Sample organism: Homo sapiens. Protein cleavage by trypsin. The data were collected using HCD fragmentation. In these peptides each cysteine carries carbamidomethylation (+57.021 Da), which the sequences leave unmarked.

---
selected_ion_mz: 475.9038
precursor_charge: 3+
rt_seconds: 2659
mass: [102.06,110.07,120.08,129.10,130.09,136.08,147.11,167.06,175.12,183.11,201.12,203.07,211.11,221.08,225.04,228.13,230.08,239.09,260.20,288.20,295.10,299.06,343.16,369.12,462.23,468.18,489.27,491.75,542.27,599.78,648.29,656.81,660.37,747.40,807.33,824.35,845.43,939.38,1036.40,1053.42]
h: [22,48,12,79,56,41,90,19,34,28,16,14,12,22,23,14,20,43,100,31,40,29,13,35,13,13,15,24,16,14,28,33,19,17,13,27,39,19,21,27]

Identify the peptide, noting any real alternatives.
LNDTHNELNDIK
Confidence: confident

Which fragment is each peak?
102.06 [imm(E)]; 110.07 [imm(H)]; 129.10 [y1-H2O]; 130.09 [y1-NH3]; 147.11 [y1]; 211.11 [b2-NH3]; 228.13 [b2]; 230.08 [internal ND]; 260.20 [y2]; 343.16 [b3]; 468.18 [internal NDTH]; 489.27 [y4]; 491.75 [y8^2]; 542.27 [y9^2]; 599.78 [y10^2]; 648.29 [y11-NH3^2]; 656.81 [y11^2]; 807.33 [b7-NH3]; 824.35 [b7]; 845.43 [y7]

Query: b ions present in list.
b2, b3 and b7.

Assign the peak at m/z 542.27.
mz=542.27; ion=y9^2; description=the last 9 residues (THNELNDIK), charge 2+